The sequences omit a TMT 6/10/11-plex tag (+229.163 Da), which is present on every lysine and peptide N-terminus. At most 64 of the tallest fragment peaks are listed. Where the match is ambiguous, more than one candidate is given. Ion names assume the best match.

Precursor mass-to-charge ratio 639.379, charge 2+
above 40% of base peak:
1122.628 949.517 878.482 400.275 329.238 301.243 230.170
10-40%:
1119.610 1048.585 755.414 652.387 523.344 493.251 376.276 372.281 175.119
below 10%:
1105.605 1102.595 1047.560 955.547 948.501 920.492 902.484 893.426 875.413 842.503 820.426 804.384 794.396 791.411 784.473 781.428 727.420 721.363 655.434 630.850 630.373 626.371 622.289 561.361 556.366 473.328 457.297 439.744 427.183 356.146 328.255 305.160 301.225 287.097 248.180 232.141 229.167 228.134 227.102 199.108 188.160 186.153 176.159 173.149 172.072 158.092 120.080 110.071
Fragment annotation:
120.080 → imm. F
199.108 → int PE-CO
227.102 → int PE
230.170 → intact tag
301.243 → a1
329.238 → b1
356.146 → int PEE
372.281 → a2
376.276 → y1
400.275 → b2
427.183 → int APEE
439.744 → y5++
523.344 → y2
626.371 → b4
630.373 → prec-H2O++
652.387 → y3
727.420 → a5
755.414 → b5
781.428 → y4
878.482 → y5
902.484 → b6
949.517 → y6
Sequences that fit:
1. VAPEEFK 0.99
Calculated monoisotopic mass: 1276.7433 Da; Residues whose order the peaks leave open: none

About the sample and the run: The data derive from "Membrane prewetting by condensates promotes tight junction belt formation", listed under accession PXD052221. This one is from Canis lupus familiaris. The proteins had been digested by trypsin. The mass spectrometer was Orbitrap Fusion Lumos.